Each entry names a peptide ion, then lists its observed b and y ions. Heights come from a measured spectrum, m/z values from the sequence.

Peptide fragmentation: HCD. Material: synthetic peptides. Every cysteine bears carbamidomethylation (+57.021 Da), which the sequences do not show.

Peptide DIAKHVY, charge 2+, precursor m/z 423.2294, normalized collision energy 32
182.081 = 51% y1+
229.118 = 34% b2+
281.150 = 18% y2+
283.158 = 12% b5++
300.155 = 4% b3+
309.174 = 9% y5++
365.716 = 12% y6++
418.208 = 81% y3+
428.250 = 4% b4+
546.303 = 19% y4+
565.309 = 31% b5+
617.341 = 100% y5+
664.378 = 15% b6+

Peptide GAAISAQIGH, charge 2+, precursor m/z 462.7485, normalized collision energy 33
129.066 = 44% b2+
156.077 = 56% y1+
200.103 = 100% b3+
213.098 = 72% y2+
306.659 = 1% y6++
313.187 = 6% b4+
326.182 = 41% y3+
363.201 = 3% y7++
400.219 = 10% b5+
454.241 = 9% y4+
471.256 = 2% b6+
525.278 = 21% y5+
612.310 = 85% y6+
725.394 = 13% y7+
796.431 = 5% y8+

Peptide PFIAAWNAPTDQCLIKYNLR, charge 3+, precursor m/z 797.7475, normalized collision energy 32
175.119 = 9% y1+
245.128 = 100% b2+
288.203 = 3% y2+
347.206 = 1% y5++
358.213 = 40% b3+
402.246 = 13% y3+
429.250 = 24% b4+
500.287 = 17% b5+
540.305 = 2% y8++
565.309 = 26% y4+
604.334 = 8% y9++
661.848 = 7% y10++
686.366 = 6% b6+
693.404 = 33% y5+
712.372 = 6% y11++
760.898 = 83% y12++
796.417 = 39% y13++
800.409 = 4% b7+
806.488 = 14% y6+
853.438 = 24% y14++
871.446 = 5% b8+
919.572 = 10% y7+
946.478 = 19% y15++
981.996 = 16% y16++
1017.515 = 17% y17++
1074.057 = 5% y18++
1079.603 = 14% y8+
1147.591 = 2% y19++
1207.662 = 13% y9+
1322.688 = 6% y10+
1423.736 = 5% y11+
1520.789 = 34% y12+
1591.826 = 5% y13+
1705.869 = 3% y14+

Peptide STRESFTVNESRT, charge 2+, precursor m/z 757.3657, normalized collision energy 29
120.066 = 1% y1+
189.087 = 10% b2+
276.167 = 4% y2+
345.188 = 21% b3+
363.199 = 100% y3+
474.231 = 12% b4+
492.241 = 6% y4+
511.749 = 2% b9++
561.263 = 4% b5+
576.270 = 4% b10++
606.284 = 17% y5+
663.326 = 9% y11++
697.837 = 57% b12++
705.353 = 16% y6+
708.331 = 9% b6+
713.850 = 5% y12++
806.400 = 20% y7+
809.379 = 10% b7+
908.447 = 17% b8+
953.469 = 11% y8+
1022.490 = 12% b9+
1040.501 = 22% y9+
1151.533 = 43% b10+
1169.543 = 18% y10+
1238.565 = 5% b11+

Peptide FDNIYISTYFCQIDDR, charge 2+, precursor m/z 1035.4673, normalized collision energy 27
175.119 = 5% y1+
263.103 = 6% b2+
290.146 = 31% y2+
377.146 = 37% b3+
405.173 = 24% y3+
490.230 = 19% b4+
518.257 = 6% y4+
646.315 = 5% y5+
653.293 = 18% b5+
766.377 = 11% b6+
806.346 = 18% y6+
953.415 = 30% y7+
1116.478 = 24% y8+
1217.526 = 24% y9+
1304.558 = 100% y10+
1417.642 = 45% y11+
1580.705 = 49% y12+

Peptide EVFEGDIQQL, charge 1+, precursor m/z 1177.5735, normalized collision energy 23
229.118 = 1% b2+
260.160 = 11% y2+
376.187 = 3% b3+
388.219 = 49% y3+
501.303 = 14% y4+
505.229 = 9% b4+
562.251 = 10% b5+
616.330 = 5% y5+
673.352 = 21% y6+
677.278 = 53% b6+
790.362 = 100% b7+
802.394 = 28% y7+
918.420 = 93% b8+
949.463 = 53% y8+
1046.479 = 90% b9+

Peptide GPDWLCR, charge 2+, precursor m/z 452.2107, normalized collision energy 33
155.081 = 34% b2+
175.119 = 19% y1+
270.108 = 39% b3+
335.150 = 30% y2+
423.700 = 25% y6++
448.234 = 66% y3+
456.188 = 3% b4+
634.313 = 84% y4+
749.340 = 100% y5+

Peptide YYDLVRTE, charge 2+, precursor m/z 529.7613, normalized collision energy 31
249.108 = 2% y2+
327.134 = 6% b2+
405.209 = 8% y3+
442.161 = 10% b3+
504.278 = 17% y4+
617.362 = 27% y5+
732.389 = 100% y6+
895.452 = 31% y7+

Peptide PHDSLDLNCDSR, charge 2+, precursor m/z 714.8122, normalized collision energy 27
175.119 = 1% y1+
235.119 = 64% b2+
262.151 = 38% y2+
350.146 = 14% b3+
437.178 = 9% b4+
550.262 = 7% b5+
651.252 = 12% y5+
665.289 = 13% b6+
666.286 = 100% y11++
764.336 = 19% y6+
778.373 = 3% b7+
879.362 = 25% y7+
992.447 = 11% y8+
1079.479 = 36% y9+
1167.474 = 19% b10+
1194.505 = 86% y10+
1331.564 = 2% y11+

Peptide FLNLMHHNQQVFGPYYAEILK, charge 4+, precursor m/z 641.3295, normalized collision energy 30
147.113 = 11% y1+
260.197 = 14% y2+
261.160 = 7% b2+
368.716 = 4% y6++
373.281 = 10% y3+
375.203 = 8% b3+
421.873 = 2% b10+++
498.774 = 21% y8++
502.324 = 12% y4+
504.248 = 2% b8++
522.926 = 1% b13+++
527.284 = 3% y9++
568.277 = 16% b9++
573.361 = 44% y5+
632.306 = 100% b10++
681.840 = 59% b11++
736.424 = 63% y6+
755.375 = 15% b12++
756.386 = 7% b6+
783.885 = 74% b13++
832.412 = 6% b14++
899.487 = 24% y7+
913.943 = 7% b15++
996.540 = 10% y8+
1007.488 = 2% b8+
1053.562 = 11% y9+
1135.547 = 2% b9+
1200.630 = 3% y10+
1362.674 = 2% b11+

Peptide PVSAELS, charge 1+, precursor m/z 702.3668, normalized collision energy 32
106.050 = 4% y1+
197.128 = 57% b2+
219.134 = 12% y2+
284.160 = 67% b3+
355.198 = 45% b4+
484.240 = 100% b5+
506.246 = 6% y5+
597.324 = 27% b6+

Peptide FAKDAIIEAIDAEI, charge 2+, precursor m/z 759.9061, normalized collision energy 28
132.102 = 8% y1+
261.145 = 18% y2+
332.182 = 5% y3+
444.745 = 19% b8++
447.209 = 12% y4+
462.235 = 7% b4+
480.263 = 28% b9++
533.272 = 12% b5+
536.805 = 18% b10++
560.293 = 6% y5+
594.319 = 58% b11++
629.838 = 17% b12++
646.356 = 36% b6+
694.359 = 11% b13++
759.440 = 100% b7+
888.483 = 32% b8+
959.520 = 54% b9+
1072.604 = 33% b10+
1187.631 = 21% b11+
1258.668 = 23% b12+
1387.710 = 7% b13+

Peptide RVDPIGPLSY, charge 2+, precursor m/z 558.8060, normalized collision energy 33
182.081 = 43% y1+
256.177 = 2% b2+
269.113 = 45% y2+
291.174 = 2% b5++
319.685 = 6% b6++
368.211 = 6% b7++
371.204 = 39% b3+
468.257 = 9% b4+
479.250 = 5% y4+
536.271 = 5% y5+
581.341 = 36% b5+
638.362 = 100% b6+
735.415 = 2% b7+
746.408 = 2% y7+
848.499 = 44% b8+
935.531 = 16% b9+